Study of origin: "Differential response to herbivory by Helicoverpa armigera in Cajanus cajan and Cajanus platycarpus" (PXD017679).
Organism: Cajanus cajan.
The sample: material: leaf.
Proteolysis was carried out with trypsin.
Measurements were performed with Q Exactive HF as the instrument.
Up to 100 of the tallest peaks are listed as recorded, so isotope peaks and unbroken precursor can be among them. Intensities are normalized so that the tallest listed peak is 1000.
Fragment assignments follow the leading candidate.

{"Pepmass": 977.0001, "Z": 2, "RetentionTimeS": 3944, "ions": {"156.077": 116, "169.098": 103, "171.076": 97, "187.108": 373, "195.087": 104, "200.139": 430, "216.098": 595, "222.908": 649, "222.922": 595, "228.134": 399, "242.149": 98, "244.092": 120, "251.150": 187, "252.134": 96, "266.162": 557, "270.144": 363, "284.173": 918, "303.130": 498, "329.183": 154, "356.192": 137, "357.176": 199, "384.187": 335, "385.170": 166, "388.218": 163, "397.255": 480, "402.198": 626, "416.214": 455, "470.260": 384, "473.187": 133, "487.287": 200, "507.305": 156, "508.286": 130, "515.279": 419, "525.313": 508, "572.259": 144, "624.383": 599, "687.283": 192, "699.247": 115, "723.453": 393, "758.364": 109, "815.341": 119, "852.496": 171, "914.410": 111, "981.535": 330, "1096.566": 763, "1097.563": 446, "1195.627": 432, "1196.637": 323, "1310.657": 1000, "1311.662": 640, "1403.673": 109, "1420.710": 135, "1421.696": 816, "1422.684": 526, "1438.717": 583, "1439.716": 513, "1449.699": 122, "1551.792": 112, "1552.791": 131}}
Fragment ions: y2 +HK = 284.173, y3 +I = 397.255, y4 +Q = 525.313, y5 +V = 624.383, y6 +V = 723.453, y7 +E = 852.496, y8 +E = 981.535, y9 +D = 1096.566, y10 +V = 1195.627, y11 +D = 1310.657, y12 +Q = 1438.717, y13 +I = 1551.792, b2 +VS = 187.108, b4 +TN = 402.198, b5 +I = 515.279, b7 +QD = 758.364, y2-H2O = 266.162, y4-H2O = 507.305, y4-NH3 = 508.286, y12-H2O = 1420.710, y12-NH3 = 1421.696, b2-H2O = 169.098, b3-H2O = 270.144, b4-H2O = 384.187, b4-NH3 = 385.170, a5 = 487.287, internal-NI-CO = 200.139, internal-TN = 216.098, internal-NI = 228.134, internal-IQ = 242.149, internal-QD = 244.092, internal-IH = 251.150, internal-STN = 303.130, internal-TNI = 329.183, internal-NIQ = 356.192, internal-IQD = 357.176, internal-STNI = 416.214, internal-VDEE = 473.187, y9 13C = 1097.563, y10 13C = 1196.637, y11 13C = 1311.662, y12 13C = 1439.716, y13 13C = 1552.791
Candidates, best first:
- VSTNIQDVDEEVVQIHK 99%
Intensity explained: 82%
Cleavages seen: 13 of 16
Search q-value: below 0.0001
From protein: L-idonate 5-dehydrogenase (KK1_040057, A0A151R8H8)
Protein positions: 233-249
Organism: Cajanus cajan
Measured neutral mass: 1951.986 Da
Residues whose order the peaks leave open: V1-S2, T3-N4, H16-K17